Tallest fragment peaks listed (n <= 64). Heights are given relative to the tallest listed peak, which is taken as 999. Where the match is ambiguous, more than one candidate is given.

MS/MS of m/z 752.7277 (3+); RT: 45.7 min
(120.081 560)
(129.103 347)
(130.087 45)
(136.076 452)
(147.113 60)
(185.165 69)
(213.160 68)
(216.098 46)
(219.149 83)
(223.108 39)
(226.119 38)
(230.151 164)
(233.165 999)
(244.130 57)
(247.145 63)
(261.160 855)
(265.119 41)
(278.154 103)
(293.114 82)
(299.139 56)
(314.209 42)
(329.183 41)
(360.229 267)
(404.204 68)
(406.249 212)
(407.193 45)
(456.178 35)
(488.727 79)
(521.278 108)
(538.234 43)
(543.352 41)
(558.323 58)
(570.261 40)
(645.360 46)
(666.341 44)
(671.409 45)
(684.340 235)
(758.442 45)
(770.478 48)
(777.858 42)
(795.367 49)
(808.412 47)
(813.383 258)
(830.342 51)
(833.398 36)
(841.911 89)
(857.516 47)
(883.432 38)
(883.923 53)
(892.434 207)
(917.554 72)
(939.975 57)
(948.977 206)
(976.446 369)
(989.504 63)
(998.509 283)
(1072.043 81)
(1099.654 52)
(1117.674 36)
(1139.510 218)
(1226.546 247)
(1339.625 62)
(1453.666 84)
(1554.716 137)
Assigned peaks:
F immonium 120.081
y1-H2O 129.103
y1-NH3 130.087
Y immonium 136.076
y1 147.113
VL-CO internal 185.165
VL internal 213.160
TN internal 216.098
FV-CO internal 219.149
TK internal 230.151
a2 233.165
DK internal 244.130
FV internal 247.145
b2 261.160
YE-CO internal 265.119
y2 278.154
YE internal 293.114
VLT internal 314.209
TNL internal 329.183
b3 360.229
y3 406.249
y6^2+ 407.193
YYE internal 456.178
y7^2+ 488.727
y4 521.278
YDKM internal 538.234
y8^2+ 570.261
y5 684.340
y12^2+ 777.858
y6-H2O 795.367
y6 813.383
y13-NH3^2+ 833.398
y13^2+ 841.911
y14-H2O^2+ 883.432
y14-NH3^2+ 883.923
y14^2+ 892.434
b8 917.554
y15-H2O^2+ 939.975
y15^2+ 948.977
y7 976.446
y16-H2O^2+ 989.504
y16^2+ 998.509
y17^2+ 1072.043
b10-H2O 1099.654
b10 1117.674
y8 1139.510
y9 1226.546
y10 1339.625
y11 1453.666
y12 1554.716
Putative peptide: LFVLTKTNLSYYEYDKMK, 99%
PTMs: none | Calculated mass: 2255.1548 Da | Share of listed intensity explained: 92% | Cleavages seen: 17 of 17 | Order not fixed by the main ion series: none

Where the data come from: Sampled organism(s): Homo sapiens. enzyme=trypsin. The fragmentation method was HCD.